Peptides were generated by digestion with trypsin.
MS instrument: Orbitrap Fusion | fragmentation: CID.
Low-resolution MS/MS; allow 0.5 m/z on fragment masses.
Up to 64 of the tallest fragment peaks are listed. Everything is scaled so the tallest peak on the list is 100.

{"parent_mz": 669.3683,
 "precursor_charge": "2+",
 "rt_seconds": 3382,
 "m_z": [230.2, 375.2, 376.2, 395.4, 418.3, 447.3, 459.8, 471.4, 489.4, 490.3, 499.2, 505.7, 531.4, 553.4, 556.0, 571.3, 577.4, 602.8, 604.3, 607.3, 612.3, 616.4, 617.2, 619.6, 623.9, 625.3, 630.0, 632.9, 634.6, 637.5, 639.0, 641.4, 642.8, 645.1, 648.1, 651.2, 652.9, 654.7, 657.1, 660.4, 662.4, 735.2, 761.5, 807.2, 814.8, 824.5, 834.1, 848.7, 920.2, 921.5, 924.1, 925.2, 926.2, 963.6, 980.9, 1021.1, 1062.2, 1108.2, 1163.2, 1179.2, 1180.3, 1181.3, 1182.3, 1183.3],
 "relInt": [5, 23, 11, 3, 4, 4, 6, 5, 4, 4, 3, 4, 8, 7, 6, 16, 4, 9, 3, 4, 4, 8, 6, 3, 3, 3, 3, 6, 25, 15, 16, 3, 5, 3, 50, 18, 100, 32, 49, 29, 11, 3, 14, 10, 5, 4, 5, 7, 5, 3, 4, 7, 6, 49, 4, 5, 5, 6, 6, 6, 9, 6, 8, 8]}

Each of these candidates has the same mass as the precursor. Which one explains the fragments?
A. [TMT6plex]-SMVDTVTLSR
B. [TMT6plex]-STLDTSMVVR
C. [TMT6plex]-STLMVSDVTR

Candidate C. b and y ions with a match: 5 for A, 7 for B and 14 for C.

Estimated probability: 99%
Matched peaks: 375.2 y3 | 418.3 b2 | 490.3 y4 | 531.4 b3 | 577.4 y5 | 660.4 precursor-H2O^2+ | 662.4 b4 | 761.5 b5 | 963.6 b7